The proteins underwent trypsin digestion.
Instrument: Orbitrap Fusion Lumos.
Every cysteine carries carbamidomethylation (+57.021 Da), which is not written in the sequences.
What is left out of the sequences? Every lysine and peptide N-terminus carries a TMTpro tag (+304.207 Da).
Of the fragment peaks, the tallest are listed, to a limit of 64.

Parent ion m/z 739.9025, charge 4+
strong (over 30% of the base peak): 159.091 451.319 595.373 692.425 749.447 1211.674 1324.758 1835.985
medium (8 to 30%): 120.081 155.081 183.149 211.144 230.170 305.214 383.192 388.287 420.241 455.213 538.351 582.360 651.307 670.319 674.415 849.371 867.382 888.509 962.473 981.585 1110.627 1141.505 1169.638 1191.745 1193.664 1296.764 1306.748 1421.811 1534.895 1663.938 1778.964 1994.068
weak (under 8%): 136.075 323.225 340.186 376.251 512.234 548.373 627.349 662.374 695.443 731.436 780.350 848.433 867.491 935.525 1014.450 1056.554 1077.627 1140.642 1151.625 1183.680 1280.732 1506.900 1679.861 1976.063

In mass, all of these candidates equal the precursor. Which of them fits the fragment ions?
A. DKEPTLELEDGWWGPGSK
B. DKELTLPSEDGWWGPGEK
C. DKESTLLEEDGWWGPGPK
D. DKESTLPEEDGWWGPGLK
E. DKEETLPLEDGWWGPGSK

E, that is, DKEETLPLEDGWWGPGSK. Matching b and y ions: 13 for A, 3 for B, 4 for C, 3 for D and 16 for E.

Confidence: 99%
Marked peaks: 155.081 -> internal-GP, 159.091 -> imm. W, 183.149 -> internal-LP-CO, 211.144 -> internal-LP, 305.214 -> intact tag, 340.186 -> internal-PLE, 420.241 -> b1, 451.319 -> y1, 455.213 -> internal-PLED, 512.234 -> internal-PLEDG, 538.351 -> y2, 595.373 -> y3, 674.415 -> y4-H2O, 692.425 -> y4, 731.436 -> y5-H2O, 749.447 -> y5, 935.525 -> y6, 981.585 -> b3, 1110.627 -> b4, 1183.680 -> a5, 1193.664 -> b5-H2O, 1211.674 -> b5, 1296.764 -> a6, 1306.748 -> b6-H2O, 1324.758 -> b6, 1421.811 -> b7, 1506.900 -> a8, 1534.895 -> b8, 1663.938 -> b9, 1778.964 -> b10, 1835.985 -> b11